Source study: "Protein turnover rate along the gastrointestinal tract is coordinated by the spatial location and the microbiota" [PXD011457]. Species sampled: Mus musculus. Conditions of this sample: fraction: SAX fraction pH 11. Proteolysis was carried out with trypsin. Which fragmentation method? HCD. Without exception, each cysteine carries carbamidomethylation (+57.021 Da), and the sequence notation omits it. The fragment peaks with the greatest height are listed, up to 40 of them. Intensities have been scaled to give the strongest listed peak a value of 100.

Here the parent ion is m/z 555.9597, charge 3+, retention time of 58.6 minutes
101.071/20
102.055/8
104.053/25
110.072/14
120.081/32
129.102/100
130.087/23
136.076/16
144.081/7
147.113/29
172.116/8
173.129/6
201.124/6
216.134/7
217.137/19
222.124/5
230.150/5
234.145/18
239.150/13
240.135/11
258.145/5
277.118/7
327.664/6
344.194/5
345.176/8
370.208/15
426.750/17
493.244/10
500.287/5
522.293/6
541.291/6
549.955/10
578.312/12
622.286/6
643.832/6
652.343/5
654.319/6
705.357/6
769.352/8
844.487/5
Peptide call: QKEERLLFEMQSK
Confidence in the match: confident
Formula: C72H120N20O23S
Monoisotopic mass: 1664.8556 Da
Precursor mass error: +1.0 ppm
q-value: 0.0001
Protein: Optineurin (Optn, Q8K3K8)
Residues: 79-91
Observed mass: 1664.857 Da
Peak identities:
| m/z | ion |
|---|---|
| 147.11 | y1 |
| 234.15 | y2 |
| 493.24 | y4 |
| 622.29 | y5 |
| 769.35 | y6 |
| 705.36 | y11++ |
| 129.10 | y1-H2O |
| 130.09 | y1-NH3 |
| 216.13 | y2-H2O |
| 344.19 | y3-H2O |
| 345.18 | y3-NH3 |
| 239.15 | b2-H2O |
| 240.14 | b2-NH3 |
| 120.08 | b2-H2O++ |
| 654.32 | b5-NH3 |
| 327.66 | b5-NH3++ |
| 578.31 | b9-H2O++ |
| 643.83 | b10-H2O++ |
| 101.07 | a1 |
| 549.96 | precursor-H2O+++ |
| 230.15 | internal KE-CO |
| 258.15 | internal KE |
| 277.12 | internal FE |
| 102.06 | immonium E |
| 104.05 | immonium M |